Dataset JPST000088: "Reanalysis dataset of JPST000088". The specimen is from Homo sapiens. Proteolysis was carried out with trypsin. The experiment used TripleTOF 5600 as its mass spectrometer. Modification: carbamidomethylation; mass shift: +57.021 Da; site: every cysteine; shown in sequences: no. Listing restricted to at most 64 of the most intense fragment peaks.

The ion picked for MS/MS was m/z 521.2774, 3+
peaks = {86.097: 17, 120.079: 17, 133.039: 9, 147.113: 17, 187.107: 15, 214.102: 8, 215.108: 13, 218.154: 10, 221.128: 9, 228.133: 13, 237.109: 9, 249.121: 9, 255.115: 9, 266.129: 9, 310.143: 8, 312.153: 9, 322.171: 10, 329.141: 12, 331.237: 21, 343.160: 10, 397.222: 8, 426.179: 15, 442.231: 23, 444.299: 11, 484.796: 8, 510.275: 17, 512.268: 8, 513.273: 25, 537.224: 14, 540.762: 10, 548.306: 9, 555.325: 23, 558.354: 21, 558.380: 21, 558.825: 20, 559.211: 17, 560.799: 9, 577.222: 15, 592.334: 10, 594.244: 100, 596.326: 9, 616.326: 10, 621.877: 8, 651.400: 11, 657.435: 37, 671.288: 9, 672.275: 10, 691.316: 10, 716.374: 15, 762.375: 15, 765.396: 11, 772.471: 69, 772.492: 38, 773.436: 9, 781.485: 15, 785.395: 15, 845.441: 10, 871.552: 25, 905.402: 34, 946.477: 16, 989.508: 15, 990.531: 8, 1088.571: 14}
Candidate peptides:
#1 FTCQGPVDVNILAK: 0.99
Precursor error: +8.5 ppm; Explained intensity: 41%; From protein: Slit homolog 2 protein (SLIT2, O94813); Precursor neutral mass: 1560.810 Da
Ion assignments: L/I immonium at 86.097 | F immonium at 120.079 | y1 at 147.113 | y2 at 218.154 | a2 at 221.128 | b2 at 249.121 | y3 at 331.237 | int. DVNI at 442.231 | y9 2+ at 484.796 | b4 at 537.224 | y5 at 558.354 | b5-NH3 at 577.222 | b5 at 594.244 | y6 at 657.435 | y7 at 772.471 | b8 at 905.402